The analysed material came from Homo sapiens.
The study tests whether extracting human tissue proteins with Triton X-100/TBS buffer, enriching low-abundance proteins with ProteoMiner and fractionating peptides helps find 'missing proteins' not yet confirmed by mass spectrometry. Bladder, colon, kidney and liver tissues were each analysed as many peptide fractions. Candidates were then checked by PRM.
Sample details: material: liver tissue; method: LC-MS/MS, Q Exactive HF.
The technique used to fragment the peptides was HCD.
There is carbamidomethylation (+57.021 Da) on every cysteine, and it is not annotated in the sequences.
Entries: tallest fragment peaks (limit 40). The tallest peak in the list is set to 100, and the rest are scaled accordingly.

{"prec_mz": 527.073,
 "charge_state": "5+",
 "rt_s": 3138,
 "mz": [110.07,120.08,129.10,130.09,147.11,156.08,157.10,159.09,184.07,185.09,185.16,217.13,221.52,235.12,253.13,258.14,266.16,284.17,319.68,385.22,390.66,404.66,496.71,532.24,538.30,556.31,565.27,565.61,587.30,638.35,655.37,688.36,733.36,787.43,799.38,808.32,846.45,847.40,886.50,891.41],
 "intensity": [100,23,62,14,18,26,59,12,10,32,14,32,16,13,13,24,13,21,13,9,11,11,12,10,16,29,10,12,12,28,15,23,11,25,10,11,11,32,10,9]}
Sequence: SGLVAAGVVPSPFEHCHVVTTTTHK, probability 90%
PTMs: only the fixed ones; Molecular formula: C116H183N33O35S; Share of listed intensity explained: 67%; Organism: Homo sapiens; Precursor neutral mass: 2630.329 Da; Order not shown by the fragments: S1-L3, V4-G7, V9-S11, P12-H17
Fragment assignments:
110.07  imm(H)
120.08  imm(F)
129.10  y1-H2O
130.09  y1-NH3
147.11  y1
157.10  internal-GV
185.09  internal-PS
258.14  b3
266.16  y2-H2O
284.17  y2
385.22  y3
538.30  b7-H2O
556.31  b7
565.27  y14^3+
565.61  y14^3+ M+1
655.37  b8
688.36  y6
787.43  y7
808.32  internal-PFEHCH
847.40  y14^2+
886.50  y8